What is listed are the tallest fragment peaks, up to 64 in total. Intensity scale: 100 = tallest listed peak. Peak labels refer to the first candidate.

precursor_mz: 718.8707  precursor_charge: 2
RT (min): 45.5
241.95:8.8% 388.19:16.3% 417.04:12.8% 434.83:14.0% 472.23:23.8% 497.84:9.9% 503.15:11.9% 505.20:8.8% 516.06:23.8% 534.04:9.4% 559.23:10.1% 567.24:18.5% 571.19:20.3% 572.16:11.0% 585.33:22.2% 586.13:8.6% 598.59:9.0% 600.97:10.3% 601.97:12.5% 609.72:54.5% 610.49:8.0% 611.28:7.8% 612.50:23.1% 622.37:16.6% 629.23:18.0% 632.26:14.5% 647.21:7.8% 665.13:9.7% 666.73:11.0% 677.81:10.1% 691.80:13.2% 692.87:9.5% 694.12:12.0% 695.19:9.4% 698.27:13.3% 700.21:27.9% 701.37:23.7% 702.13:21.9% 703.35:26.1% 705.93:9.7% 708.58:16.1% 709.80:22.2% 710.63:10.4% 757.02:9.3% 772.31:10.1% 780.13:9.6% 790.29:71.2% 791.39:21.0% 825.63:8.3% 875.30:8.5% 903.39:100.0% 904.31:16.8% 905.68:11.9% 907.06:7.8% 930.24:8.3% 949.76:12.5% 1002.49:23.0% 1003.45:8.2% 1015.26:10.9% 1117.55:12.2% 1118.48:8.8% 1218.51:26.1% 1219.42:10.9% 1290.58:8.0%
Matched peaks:
y3 +IKK 388.19
y4 +D 503.15
y5 +E 632.26
y6 +A 703.35
y7 +S 790.29
y8 +L 903.39
y9 +V 1002.49
y10 +D 1117.55
y10^2 559.23
y11 +T 1218.51
y11^2 609.72
b5 534.04
b6 +L 647.21
b12 1290.58
y7-H2O 772.31
b4-H2O 417.04
b5-H2O 516.06
b6-H2O 629.23
parent-H2O^2 709.80
y7 13C 791.39
y8 13C 904.31
y9 13C 1003.45
y10 13C 1118.48
y11 13C 1219.42
Peptide call: SMTDVLSAEDIKK
P(correct): 99%
Close rivals: -
Modifications: none; Error: +2.8 ppm; Intensity explained: 51%; Cleavages seen: 10 of 12; Order not shown by the fragments: S1-M2, I11-K12

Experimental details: Digestion enzyme: trypsin. Method used for fragmentation: CID. The fragment scans are low resolution (about ±0.5 m/z).